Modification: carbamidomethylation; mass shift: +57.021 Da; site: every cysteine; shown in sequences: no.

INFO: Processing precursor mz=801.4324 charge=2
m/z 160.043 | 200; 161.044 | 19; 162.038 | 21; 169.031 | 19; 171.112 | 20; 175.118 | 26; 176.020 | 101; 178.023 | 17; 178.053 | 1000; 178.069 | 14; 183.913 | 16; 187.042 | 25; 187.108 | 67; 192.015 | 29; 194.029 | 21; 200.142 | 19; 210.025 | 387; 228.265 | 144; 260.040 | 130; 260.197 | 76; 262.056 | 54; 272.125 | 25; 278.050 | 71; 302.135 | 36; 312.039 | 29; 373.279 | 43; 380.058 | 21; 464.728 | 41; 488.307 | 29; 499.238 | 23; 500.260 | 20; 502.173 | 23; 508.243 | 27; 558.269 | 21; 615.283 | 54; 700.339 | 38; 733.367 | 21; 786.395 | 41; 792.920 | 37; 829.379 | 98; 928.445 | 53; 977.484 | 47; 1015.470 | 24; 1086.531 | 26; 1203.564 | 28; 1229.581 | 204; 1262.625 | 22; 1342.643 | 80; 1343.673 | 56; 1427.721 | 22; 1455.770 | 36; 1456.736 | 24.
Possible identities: {"RAGSGEAAEVSVDLLK": "99%"}
Mods: none
Molecular formula: C67H116N20O25
Monoisotopic mass: 1600.8420 Da
Matched intensity: 26%
Ions assigned: 260.197 -> y2 | 373.279 -> y3 | 488.307 -> y4 | 558.269 -> b6 | 700.339 -> b8 | 829.379 -> b9 | 928.445 -> b10 | 464.728 -> b10++ | 1015.470 -> b11 | 508.243 -> b11++ | 1229.581 -> b13 | 615.283 -> b13++ | 1342.643 -> b14 | 1455.770 -> b15 | 1427.721 -> y15-H2O | 499.238 -> b11-H2O++ | 792.920 -> precursor-NH3++ | 272.125 -> int. EAA | 302.135 -> int. SVD

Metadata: The sample comes from Temnothorax nylanderi. Proteolysis was carried out with trypsin. Instrument = Q Exactive HF; fragmentation = HCD.